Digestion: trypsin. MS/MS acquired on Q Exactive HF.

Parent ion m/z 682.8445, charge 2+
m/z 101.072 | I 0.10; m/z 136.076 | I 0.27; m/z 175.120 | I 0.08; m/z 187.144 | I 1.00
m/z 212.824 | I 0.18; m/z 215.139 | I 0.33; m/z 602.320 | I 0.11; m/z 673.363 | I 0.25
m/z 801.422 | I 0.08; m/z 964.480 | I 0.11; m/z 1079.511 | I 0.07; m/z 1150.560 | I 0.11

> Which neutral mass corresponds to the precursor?
It comes to 1363.674 Da, via (m/z − 1.00728) × 2.

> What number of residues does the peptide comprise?
13 amino acid residues.

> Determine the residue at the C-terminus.
Arginine (R)

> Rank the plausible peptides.
TIADYQAGVEAAR (very high)

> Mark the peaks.
Q immonium = 101.072, Y immonium = 136.076, y1 = 175.120, a2 = 187.144, b2 = 215.139, y6 = 602.320, y7 = 673.363, y8 = 801.422, y9 = 964.480, y10 = 1079.511, y11 = 1150.560

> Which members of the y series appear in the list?
y1, y6, y7, y8, y9, y10 and y11.

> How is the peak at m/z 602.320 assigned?
m/z: 602.320 | Ion: y6 | Description: the last 6 residues (GVEAAR), charge 1+